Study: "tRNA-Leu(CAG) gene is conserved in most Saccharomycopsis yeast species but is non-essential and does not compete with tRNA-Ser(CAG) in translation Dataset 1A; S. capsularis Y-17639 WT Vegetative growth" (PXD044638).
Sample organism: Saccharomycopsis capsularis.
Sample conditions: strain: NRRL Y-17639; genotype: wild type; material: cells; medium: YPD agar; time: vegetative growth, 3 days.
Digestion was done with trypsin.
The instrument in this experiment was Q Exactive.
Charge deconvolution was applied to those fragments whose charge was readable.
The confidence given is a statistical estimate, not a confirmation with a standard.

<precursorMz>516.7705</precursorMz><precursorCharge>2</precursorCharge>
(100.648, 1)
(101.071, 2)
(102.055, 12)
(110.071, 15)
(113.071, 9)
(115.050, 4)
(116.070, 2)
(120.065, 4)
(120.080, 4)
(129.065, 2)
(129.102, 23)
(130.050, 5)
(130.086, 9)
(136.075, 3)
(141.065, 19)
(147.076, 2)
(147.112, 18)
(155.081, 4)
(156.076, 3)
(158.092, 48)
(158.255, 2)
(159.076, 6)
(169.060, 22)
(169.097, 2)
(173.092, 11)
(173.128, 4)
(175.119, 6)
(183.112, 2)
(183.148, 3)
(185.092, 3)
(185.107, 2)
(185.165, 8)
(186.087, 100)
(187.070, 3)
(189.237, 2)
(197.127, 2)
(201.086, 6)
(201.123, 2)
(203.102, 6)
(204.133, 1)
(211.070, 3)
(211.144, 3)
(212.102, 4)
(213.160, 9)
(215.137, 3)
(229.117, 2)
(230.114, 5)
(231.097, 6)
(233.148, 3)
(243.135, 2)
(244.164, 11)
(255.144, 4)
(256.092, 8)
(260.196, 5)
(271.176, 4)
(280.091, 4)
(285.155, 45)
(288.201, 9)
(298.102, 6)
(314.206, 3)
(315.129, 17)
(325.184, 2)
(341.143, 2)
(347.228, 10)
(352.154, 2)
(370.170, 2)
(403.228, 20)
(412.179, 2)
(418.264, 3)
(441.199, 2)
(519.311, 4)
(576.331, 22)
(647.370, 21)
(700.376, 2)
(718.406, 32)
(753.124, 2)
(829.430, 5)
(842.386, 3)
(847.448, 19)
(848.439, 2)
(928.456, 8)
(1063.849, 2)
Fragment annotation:
101.071,int AG-CO
102.055,imm. E
129.065,int AG
129.102,y1-H2O
130.086,y1-NH3
141.065,int GT-H2O
147.112,y1
155.081,int TA-H2O
158.092,a2
159.076,int GT
169.060,b2-NH3
173.092,int TA
173.128,int SL-CO
183.112,int SL-H2O
186.087,b2
201.086,int AE
201.123,int SL
212.102,int AGT-H2O
230.114,int AGT
260.196,y2
298.102,b3-NH3
315.129,b3
347.228,y3
418.264,y4
519.311,y5
576.331,y6
647.370,y7
718.406,y8
829.430,y9-H2O
847.448,y9
Call: NAEAAGTASLK 99%
Mods: none; Molecular formula: C42H73N13O17; Monoisotopic mass: 1031.5247 Da; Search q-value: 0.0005; Observed mass: 1031.526 Da